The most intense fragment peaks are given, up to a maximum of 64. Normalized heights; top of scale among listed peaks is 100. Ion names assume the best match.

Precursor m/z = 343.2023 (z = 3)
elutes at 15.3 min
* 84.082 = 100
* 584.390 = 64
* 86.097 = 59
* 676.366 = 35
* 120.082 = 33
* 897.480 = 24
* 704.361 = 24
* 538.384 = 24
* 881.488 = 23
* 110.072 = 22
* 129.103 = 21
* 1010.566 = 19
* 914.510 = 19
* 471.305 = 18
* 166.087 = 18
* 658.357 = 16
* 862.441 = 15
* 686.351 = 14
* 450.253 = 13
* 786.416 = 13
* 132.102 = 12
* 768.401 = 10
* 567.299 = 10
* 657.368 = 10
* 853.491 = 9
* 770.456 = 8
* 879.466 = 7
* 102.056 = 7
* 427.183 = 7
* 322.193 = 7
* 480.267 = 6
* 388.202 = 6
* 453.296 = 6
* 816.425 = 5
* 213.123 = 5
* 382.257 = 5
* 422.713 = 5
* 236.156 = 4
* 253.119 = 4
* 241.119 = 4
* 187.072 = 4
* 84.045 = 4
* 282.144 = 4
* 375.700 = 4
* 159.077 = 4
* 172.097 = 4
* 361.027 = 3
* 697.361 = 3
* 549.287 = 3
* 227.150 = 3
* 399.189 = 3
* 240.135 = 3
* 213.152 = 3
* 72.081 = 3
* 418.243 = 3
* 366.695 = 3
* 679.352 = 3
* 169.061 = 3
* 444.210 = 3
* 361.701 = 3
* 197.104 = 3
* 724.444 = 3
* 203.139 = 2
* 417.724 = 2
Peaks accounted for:
y1: 132.102
y2: 203.139
y5: 584.390
y7: 770.456
y8++: 450.253
b4: 444.210
b6: 697.361
y8-H2O: 881.488
b2-H2O: 240.135
b2-NH3: 241.119
b4-NH3: 427.183
b6-H2O: 679.352
b8-NH3: 879.466
int. PRK: 382.257
int. PRKA: 453.296
Imm-E-H2O: 84.045
Imm-K-NH3: 84.082
Imm-L/I: 86.097
Imm-E: 102.056
Candidate peptides:
1. KEGEPRKAI (very high, 99%)
Formula: C44H78N14O14
Monoisotopic mass: 1026.5822 Da
Share of listed intensity explained: 42%
Backbone bonds with an ion: 6 of 8
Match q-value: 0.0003
Source protein: DnaJ homolog subfamily C member 3 (DNAJC3, Q13217)
Species: Homo sapiens
Observed mass: 1026.585 Da

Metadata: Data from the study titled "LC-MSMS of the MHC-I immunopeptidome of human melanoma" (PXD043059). In terms of species, the sample is from Homo sapiens. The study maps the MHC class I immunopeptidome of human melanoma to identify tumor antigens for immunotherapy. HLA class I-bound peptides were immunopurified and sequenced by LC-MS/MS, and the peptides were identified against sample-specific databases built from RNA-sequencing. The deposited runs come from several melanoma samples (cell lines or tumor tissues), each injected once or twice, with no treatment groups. Recorded for this sample: extract: MHC class I immunoprecipitated peptides. Prep note: protease digestion skipped. Acquisition was done on orbitrap.